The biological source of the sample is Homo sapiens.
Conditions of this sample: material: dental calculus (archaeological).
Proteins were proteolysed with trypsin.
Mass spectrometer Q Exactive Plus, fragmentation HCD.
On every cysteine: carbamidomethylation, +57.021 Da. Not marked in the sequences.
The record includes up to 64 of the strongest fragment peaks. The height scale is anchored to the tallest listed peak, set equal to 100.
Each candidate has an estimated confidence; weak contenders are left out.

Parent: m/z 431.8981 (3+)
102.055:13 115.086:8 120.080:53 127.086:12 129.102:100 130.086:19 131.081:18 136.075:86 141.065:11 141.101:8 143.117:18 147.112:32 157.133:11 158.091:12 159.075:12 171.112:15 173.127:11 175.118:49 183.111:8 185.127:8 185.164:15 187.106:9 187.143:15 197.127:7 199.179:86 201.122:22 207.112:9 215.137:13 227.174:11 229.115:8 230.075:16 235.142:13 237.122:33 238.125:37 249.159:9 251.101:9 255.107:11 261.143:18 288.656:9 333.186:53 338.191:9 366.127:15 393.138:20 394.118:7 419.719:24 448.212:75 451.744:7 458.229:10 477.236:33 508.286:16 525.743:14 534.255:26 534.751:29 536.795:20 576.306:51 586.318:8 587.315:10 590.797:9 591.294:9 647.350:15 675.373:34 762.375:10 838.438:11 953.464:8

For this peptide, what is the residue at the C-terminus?
R, that is, arginine.

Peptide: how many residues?
11 residues.

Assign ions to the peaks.
131.081 is int. GT-CO | 136.075 is Imm-Y | 141.065 is int. GT-H2O | 158.091 is y1-NH3 | 159.075 is int. GT | 175.118 is y1 | 199.179 is a2 | 227.174 is b2 | 230.075 is int. ND | 288.656 is y5 2+ | 333.186 is y3 | 338.191 is y6 2+ | 393.138 is int. NDY | 419.719 is y7 2+ | 448.212 is y4 | 477.236 is y8 2+ | 525.743 is y9-NH3 2+ | 534.255 is y9 2+ | 576.306 is y5 | 590.797 is y10 2+ | 591.294 is y10 2+ 13C | 675.373 is y6 | 838.438 is y7 | 953.464 is y8

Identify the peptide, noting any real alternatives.
LINDYVKN[Deamidated]GTR - 0.99

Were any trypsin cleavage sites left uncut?
After K7; 1 in total.

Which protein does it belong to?
Alpha-1-antichymotrypsin (SERPINA3, P01011), residues 179 to 189.